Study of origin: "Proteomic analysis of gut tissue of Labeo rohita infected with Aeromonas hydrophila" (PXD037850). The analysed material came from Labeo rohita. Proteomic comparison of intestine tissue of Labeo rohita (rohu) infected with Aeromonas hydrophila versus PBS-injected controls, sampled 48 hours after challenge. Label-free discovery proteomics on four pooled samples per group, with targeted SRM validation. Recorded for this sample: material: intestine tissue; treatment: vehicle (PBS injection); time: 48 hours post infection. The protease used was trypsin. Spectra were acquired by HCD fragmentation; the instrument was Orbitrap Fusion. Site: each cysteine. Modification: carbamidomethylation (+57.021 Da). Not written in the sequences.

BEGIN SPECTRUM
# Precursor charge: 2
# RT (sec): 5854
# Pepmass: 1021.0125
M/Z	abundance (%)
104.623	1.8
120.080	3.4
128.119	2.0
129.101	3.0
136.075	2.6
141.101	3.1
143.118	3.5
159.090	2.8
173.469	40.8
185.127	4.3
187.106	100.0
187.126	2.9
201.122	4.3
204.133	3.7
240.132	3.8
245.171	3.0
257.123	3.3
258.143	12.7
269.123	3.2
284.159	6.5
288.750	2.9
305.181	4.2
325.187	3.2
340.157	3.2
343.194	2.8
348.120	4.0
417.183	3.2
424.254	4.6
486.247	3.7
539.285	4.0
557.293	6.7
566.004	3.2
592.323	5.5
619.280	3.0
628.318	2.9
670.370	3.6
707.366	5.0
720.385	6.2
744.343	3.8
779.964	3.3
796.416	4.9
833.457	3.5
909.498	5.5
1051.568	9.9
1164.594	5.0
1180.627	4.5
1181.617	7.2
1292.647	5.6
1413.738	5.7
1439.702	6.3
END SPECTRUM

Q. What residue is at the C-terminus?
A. K, that is, lysine.

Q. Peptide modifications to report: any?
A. The answer is no.

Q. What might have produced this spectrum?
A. VTTMDAELEFAIQSVTTGK (prob. 0.99)

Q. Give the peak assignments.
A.
y(2): 204.13
y(3): 305.18
y(6): 592.32
y(7): 720.39
y(8): 833.46
y(10): 1051.57
y(11): 1180.63
b(2): 201.12
b(6): 619.28
y(1)-H2O: 129.10
y(2)-NH3: 187.11
b(3)-H2O: 284.16
int. AI: 185.13
int. TMD: 348.12
immonium F: 120.08

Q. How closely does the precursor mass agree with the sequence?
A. The calculated m/z equals 1021.0115; accordingly, the error equals +0.9 ppm.

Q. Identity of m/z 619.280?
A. m/z 619.280 corresponds to b(6), i.e. the first 6 residues (VTTMDA), charge 1+.

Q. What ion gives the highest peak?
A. The peak at m/z 187.106 is the ion y(2)-NH3, which here means the last 2 residues (GK), charge 1+ after loss of ammonia.

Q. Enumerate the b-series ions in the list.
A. b2 and b6.